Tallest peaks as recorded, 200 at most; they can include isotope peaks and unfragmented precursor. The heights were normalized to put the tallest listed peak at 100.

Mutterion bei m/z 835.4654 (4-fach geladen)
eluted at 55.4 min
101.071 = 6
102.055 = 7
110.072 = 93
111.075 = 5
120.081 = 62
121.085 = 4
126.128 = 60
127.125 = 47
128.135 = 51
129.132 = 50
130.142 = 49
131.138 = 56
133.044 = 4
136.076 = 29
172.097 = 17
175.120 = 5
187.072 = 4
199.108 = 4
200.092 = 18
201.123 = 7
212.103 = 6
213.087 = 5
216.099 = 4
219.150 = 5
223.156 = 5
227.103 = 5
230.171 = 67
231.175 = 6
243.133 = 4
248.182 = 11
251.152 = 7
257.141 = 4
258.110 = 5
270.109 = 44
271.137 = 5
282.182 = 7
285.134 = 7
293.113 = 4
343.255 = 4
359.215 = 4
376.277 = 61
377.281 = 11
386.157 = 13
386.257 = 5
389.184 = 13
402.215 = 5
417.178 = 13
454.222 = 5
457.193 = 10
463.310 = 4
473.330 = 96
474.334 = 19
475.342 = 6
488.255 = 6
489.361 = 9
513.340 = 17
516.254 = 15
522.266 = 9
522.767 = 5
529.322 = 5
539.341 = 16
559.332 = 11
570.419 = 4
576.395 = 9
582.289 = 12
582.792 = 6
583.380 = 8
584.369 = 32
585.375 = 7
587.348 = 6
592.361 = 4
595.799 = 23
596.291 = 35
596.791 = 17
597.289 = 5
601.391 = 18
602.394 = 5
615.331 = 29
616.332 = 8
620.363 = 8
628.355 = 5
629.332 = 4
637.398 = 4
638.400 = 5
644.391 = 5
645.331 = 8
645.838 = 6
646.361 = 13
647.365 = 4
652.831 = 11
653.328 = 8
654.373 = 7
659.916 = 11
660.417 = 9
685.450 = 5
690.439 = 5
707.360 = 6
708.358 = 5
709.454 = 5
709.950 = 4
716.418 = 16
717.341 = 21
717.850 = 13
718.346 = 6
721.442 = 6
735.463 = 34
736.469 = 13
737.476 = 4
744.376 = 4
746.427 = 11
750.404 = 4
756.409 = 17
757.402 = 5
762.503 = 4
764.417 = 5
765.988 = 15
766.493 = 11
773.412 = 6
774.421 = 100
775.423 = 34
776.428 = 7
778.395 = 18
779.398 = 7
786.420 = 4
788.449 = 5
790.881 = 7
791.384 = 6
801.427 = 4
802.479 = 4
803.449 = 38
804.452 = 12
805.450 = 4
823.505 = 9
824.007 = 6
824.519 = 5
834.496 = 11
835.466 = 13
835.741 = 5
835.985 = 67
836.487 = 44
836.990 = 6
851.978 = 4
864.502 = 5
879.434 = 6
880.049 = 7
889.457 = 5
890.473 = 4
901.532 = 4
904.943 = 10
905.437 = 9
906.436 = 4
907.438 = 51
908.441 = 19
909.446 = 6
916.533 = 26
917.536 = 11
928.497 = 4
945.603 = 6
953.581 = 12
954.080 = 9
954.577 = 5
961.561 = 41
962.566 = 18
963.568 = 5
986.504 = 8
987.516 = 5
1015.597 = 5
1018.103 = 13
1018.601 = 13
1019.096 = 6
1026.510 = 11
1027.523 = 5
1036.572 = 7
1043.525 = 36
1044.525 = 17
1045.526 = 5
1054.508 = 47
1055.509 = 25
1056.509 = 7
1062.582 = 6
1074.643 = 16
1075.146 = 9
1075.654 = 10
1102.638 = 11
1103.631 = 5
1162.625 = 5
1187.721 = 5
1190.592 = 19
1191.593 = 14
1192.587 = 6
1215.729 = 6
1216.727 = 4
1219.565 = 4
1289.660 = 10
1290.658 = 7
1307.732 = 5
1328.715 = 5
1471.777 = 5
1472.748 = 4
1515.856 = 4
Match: (+229.16)-GDNVYEFHLEFLDLVK(+229.16)PEPVYK(+229.16) (prob. 99%)
Modifications: a TMT 6/10/11-plex tag on the N-terminus, a TMT 6/10/11-plex tag on K16 and a TMT 6/10/11-plex tag on K22; Explained intensity: 50%; Backbone bonds with an ion: 18 of 21; From protein: Very-long-chain (3R)-3-hydroxyacyl-CoA dehydratase 3 (HACD3, Q9P035); Residues: 51-72; Stretches of unproven order: G1-D2, N3-V4, P19-V20
Explained peaks: 102.055: imm. E, 110.072: imm. H, 111.075: imm. H isotope, 120.081: imm. F, 121.085: imm. F isotope, 126.128: reporter, 127.125: reporter, 128.135: reporter, 129.132: reporter, 130.142: reporter, 131.138: reporter, 136.076: imm. Y, 199.108: int PE-CO, 223.156: int HL-CO, 227.103: int PE, 230.171: tag ion, 231.175: tag ion isotope, 243.133: int LE, 251.152: int HL, 257.141: int FH-CO, 285.134: int FH, 293.113: int YE, 376.277: y1, 377.281: y1 isotope, 402.215: b2, 539.341: y2, 570.419: int LVK(+229.16), 596.291: b8 2+, 596.791: b8 2+ isotope, 597.289: b8 2+ 2nd isotope, 615.331: b4, 616.332: b4 isotope, 652.831: b9 2+, 653.328: b9 2+ isotope, 659.916: y7 2+, 660.417: y7 2+ isotope, 685.450: int DLVK(+229.16), 709.454: y8 2+, 709.950: y8 2+ isotope, 735.463: y4, 736.469: y4 isotope, 737.476: y4 2nd isotope, 750.404: a5, 765.988: y9 2+, 766.493: y9 2+ isotope, 778.395: b5, 779.398: b5 isotope, 790.881: b11 2+, 791.384: b11 2+ isotope, 823.505: y10 2+, 824.007: y10 2+ isotope, 835.466: prec 4+, 864.502: y5, 880.049: y11 2+, 904.943: b13 2+, 905.437: b13 2+ isotope, 907.438: b6, 908.441: b6 isotope, 909.446: b6 2nd isotope, 953.581: y12 2+, 954.080: y12 2+ isotope, 954.577: y12 2+ 2nd isotope, 961.561: y6, 962.566: y6 isotope, 963.568: y6 2nd isotope, 1018.103: y13 2+, 1018.601: y13 2+ isotope, 1019.096: y13 2+ 2nd isotope, 1026.510: a7, 1054.508: b7, 1055.509: b7 isotope, 1056.509: b7 2nd isotope, 1074.643: y14 2+, 1075.146: y14 2+ isotope, 1075.654: y14 2+ 2nd isotope

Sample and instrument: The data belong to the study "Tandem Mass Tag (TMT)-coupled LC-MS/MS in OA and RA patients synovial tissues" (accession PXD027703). The analysed material came from Homo sapiens. Experimental condition: run type: fraction series; material: synovial tissue; mixed groups: rheumatoid arthritis pools and osteoarthritis pools; extract: high pH reversed-phase peptide fraction. Proteins were proteolysed with trypsin. The instrument was Q Exactive, and the fragmentation method was HCD.